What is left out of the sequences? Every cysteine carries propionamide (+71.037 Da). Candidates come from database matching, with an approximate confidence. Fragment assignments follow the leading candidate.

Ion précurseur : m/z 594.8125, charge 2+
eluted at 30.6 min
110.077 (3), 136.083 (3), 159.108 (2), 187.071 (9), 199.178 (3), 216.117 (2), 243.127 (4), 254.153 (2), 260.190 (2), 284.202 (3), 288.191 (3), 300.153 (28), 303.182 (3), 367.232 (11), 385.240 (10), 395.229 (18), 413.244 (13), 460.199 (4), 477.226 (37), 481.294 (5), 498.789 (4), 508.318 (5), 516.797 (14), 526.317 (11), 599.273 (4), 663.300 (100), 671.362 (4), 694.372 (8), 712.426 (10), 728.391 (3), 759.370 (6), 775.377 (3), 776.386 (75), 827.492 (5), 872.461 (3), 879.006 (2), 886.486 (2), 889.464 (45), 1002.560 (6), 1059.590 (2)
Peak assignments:
303.18: y2
477.23: y3
663.30: y4
776.39: y5
889.46: y6
1002.56: y7
1059.59: y8
187.07: b2
300.15: b3
413.24: b4
526.32: b5
460.20: y3-NH3
759.37: y5-NH3
872.46: y6-NH3
395.23: b4-H2O
508.32: b5-H2O
Ranked matches:
  EGLLLWCQR: 0.99
Modifications: only the fixed ones
Theoretical neutral mass: 1187.6121 Da
Mass error: -1.4 ppm
Matched intensity: 76%
Bond coverage: 7 of 8
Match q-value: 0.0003
Observed mass: 1187.610 Da
Order taken from the database: Q8-R9

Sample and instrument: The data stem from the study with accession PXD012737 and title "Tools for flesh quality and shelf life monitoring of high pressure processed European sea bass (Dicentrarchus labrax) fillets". The sample is from Dicentrarchus labrax. Sample conditions: run type: pooled QC. Digestion: trypsin. Acquisition instrument: TripleTOF 5600.